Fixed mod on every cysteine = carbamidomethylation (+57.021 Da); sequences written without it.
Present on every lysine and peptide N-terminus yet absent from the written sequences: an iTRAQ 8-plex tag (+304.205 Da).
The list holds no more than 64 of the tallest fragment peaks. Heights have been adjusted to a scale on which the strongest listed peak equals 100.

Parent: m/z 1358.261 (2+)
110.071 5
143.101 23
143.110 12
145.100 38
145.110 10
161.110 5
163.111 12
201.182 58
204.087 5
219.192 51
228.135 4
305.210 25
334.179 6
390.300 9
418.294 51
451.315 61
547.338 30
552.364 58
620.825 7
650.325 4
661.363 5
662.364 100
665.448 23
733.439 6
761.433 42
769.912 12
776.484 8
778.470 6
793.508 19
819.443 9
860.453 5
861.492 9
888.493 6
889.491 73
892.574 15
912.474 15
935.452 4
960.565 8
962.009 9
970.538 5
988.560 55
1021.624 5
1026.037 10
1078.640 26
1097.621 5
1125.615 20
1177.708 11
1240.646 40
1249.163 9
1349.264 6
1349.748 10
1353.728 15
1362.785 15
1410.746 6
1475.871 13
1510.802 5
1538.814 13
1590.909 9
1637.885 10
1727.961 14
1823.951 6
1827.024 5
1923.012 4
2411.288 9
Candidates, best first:
1. IEDVQVHDLGQVGEVQITK	99%
Elemental formula: C105[13C]14H199N31[15N]2O38
Bond coverage: 18 of 18
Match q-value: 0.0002
Neutral mass: 2714.507 Da
Stretches of unproven order: none
Annotated peaks: 110.071 is imm H, 228.135 is VQ internal, 305.210 is tag ion, 390.300 is a1, 418.294 is b1, 451.315 is y1, 547.338 is b2, 552.364 is y2, 662.364 is b3, 665.448 is y3, 733.439 is a4, 761.433 is b4, 769.912 is b11^2, 776.484 is y4-NH3, 793.508 is y4, 819.443 is b12^2, 861.492 is a5, 889.491 is b5, 892.574 is y5, 912.474 is b14^2, 960.565 is a6, 962.009 is b15^2, 988.560 is b6, 1021.624 is y6, 1026.037 is b16^2, 1078.640 is y7, 1097.621 is a7, 1125.615 is b7, 1177.708 is y8, 1240.646 is b8, 1349.264 is precursor-H2O^2, 1349.748 is precursor-NH3^2, 1353.728 is b9, 1362.785 is y10, 1410.746 is b10, 1475.871 is y11, 1538.814 is b11, 1590.909 is y12, 1637.885 is b12, 1727.961 is y13, 1823.951 is b14, 1827.024 is y14, 1923.012 is b15

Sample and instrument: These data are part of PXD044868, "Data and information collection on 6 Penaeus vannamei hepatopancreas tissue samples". The sample originates from Penaeus vannamei. Cleavage enzyme: trypsin. Acquisition instrument: Q Exactive HF.